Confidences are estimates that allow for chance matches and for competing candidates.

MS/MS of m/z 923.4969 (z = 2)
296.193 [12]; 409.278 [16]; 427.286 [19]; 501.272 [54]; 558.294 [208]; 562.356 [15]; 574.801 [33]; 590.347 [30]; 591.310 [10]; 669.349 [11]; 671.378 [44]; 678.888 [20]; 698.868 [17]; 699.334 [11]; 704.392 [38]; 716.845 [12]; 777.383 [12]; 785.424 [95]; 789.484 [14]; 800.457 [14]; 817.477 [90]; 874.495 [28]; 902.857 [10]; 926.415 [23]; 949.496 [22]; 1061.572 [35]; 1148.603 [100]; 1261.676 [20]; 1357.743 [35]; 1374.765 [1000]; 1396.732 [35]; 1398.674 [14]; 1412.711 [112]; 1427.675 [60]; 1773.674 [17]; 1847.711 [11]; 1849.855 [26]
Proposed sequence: MPDKIISLYNIGPAASR
Confidence: near certain
Modified residues: none | Chemical formula: C82H136N22O24S | Mass error: -1.4 ppm | Cleavages seen: 8 of 16 | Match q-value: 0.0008 | Observed mass: 1844.979 Da | Peptide ends: one end was not made by the enzyme | Order not fixed by the main ion series: M1-K4, L8-Y9, P13-R17
Marked peaks: 1374.765 -> y13, 558.294 -> y6, 1148.603 -> y11, 785.424 -> b7, 501.272 -> y5, 671.378 -> y7, 1357.743 -> y13-NH3, 1061.572 -> b9, 574.801 -> y11^2, 1261.676 -> y12, 678.888 -> y13-H2O^2, 427.286 -> internal IISL, 800.457 -> y15-H2O^2

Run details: Protease for the digest: trypsin. Instrument: timsTOF Pro, CID.